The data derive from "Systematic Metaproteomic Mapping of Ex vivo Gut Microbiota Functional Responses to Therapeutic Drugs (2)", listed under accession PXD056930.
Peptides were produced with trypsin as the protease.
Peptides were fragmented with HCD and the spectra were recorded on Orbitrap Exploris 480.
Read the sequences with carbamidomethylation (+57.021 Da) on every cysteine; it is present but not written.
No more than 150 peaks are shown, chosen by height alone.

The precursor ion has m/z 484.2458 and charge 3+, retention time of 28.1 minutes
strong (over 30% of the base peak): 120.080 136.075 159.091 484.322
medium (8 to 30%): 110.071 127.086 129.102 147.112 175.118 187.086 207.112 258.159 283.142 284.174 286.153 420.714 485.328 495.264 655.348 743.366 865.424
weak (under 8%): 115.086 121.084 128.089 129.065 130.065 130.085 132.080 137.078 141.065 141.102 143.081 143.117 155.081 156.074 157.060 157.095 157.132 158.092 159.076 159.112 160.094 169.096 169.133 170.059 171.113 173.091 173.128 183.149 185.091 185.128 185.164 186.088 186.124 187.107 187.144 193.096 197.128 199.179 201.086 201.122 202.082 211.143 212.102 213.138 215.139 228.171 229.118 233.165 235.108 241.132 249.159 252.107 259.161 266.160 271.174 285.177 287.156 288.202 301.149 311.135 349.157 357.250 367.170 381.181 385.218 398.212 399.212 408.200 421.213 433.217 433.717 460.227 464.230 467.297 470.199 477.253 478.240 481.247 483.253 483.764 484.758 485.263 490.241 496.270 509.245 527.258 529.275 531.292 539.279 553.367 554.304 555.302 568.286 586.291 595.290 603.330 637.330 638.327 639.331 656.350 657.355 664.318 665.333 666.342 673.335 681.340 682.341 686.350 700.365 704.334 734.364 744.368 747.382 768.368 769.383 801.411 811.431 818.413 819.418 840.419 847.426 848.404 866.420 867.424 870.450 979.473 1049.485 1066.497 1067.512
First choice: VWVSNPSWPNHK
Reliability: high
Elemental formula: C68H95N19O17
Precursor mass error: +0.2 ppm
Matched intensity: 32%
Measured neutral mass: 1449.716 Da
Order not shown by the fragments: V1-W2
Peak annotations:
mz,ion
159.091,immonium W
495.264,y4
129.102,y1-18
258.159,a2
110.071,immonium H
286.153,b2
865.424,y7
147.112,y1
284.174,y2
681.340,y5
433.217,y7^2
130.085,y1-17
398.212,y3
496.270,y4+i
866.420,y7+i
478.240,precursor-18^3
266.160,y2-18
768.368,y6
1066.497,y9
433.717,y7^2+i
349.157,internal PNH
259.161,a2+i
682.341,y5+i
664.318,y5-17
160.094,immonium W+i
381.181,y3-17
385.218,b3
477.253,y4-18
287.156,b2+i
586.291,b5
848.404,y7-17
301.149,internal VSN
979.473,y8
665.333,b6-18
568.286,b5-18
867.424,y7+2i
490.241,y8^2
847.426,y7-18
1049.485,y9-17
285.177,y2+i